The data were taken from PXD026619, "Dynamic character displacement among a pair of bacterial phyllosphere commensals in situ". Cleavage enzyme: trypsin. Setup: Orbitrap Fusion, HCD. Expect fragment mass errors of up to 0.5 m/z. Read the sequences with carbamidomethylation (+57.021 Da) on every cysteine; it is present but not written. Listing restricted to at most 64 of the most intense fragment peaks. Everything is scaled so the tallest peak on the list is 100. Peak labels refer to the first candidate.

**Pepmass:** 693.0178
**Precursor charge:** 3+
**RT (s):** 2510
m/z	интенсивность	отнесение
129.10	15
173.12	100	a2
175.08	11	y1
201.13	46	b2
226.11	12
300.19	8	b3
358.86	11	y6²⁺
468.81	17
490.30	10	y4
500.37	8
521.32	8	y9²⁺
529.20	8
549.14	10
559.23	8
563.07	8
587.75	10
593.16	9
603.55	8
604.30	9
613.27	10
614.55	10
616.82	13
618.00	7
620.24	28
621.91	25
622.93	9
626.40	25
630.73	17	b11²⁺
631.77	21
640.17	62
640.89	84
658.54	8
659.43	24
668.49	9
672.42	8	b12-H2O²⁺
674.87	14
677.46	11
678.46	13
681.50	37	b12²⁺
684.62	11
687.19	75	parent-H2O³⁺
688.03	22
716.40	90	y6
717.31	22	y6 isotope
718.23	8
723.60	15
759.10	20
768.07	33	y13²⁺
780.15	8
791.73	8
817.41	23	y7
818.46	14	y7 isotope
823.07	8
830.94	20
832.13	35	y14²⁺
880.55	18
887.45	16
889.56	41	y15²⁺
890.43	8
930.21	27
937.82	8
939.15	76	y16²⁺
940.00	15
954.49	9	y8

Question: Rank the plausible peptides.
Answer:
1. TVVDKYQTTSHTPEALMR (99%)